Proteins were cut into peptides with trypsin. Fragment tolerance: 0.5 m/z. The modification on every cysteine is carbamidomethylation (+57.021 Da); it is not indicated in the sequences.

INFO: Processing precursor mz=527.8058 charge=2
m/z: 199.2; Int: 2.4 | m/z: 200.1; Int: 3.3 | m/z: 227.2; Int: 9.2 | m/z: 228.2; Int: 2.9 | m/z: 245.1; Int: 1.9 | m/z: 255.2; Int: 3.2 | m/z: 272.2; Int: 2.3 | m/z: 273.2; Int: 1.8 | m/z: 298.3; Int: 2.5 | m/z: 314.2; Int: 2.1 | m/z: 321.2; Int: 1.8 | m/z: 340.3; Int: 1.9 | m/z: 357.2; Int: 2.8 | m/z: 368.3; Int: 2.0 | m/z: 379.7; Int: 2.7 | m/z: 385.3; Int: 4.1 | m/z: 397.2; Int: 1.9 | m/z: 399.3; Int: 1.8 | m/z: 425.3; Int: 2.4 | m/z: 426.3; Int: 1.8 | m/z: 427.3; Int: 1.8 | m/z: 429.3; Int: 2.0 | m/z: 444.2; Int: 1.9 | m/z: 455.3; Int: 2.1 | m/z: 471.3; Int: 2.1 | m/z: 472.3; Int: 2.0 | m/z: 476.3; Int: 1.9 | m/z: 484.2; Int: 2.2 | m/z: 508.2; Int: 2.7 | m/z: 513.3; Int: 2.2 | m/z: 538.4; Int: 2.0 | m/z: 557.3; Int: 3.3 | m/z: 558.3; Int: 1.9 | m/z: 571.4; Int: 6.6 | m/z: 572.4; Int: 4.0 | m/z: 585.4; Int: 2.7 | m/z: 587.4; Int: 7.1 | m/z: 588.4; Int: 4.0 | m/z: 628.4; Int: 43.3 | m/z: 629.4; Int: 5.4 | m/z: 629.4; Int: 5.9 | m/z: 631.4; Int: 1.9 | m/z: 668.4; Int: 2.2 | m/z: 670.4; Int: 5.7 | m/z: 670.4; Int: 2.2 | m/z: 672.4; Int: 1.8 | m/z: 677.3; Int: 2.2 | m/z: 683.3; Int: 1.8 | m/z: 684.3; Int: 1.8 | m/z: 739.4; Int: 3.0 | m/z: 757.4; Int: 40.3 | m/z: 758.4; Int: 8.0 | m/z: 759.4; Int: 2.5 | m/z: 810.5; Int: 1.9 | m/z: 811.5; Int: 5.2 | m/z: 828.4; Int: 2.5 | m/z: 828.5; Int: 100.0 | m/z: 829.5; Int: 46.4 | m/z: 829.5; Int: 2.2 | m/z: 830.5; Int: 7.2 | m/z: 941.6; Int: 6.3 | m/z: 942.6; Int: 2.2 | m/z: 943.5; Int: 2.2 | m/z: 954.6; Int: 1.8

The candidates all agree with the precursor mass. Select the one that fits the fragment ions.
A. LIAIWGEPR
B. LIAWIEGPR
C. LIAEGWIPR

Candidate C.

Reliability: confident, 99%
Peaks accounted for: a(2) = 199.2; b(2) = 227.2; y(2)-NH3 = 255.2; y(2) = 272.2; b(3) = 298.3; y(3)-NH3 = 368.3; y(3) = 385.3; y(8)²⁺ = 471.3; b(5) = 484.2; y(4) = 571.4; y(5) = 628.4; y(5) M+1 = 629.4; b(6) = 670.4; y(6)-H2O = 739.4; y(6) = 757.4; y(6) M+1 = 758.4; y(7)-NH3 = 811.5; y(7) = 828.5; y(7) M+1 = 829.5; y(8) = 941.6; y(8) M+1 = 942.6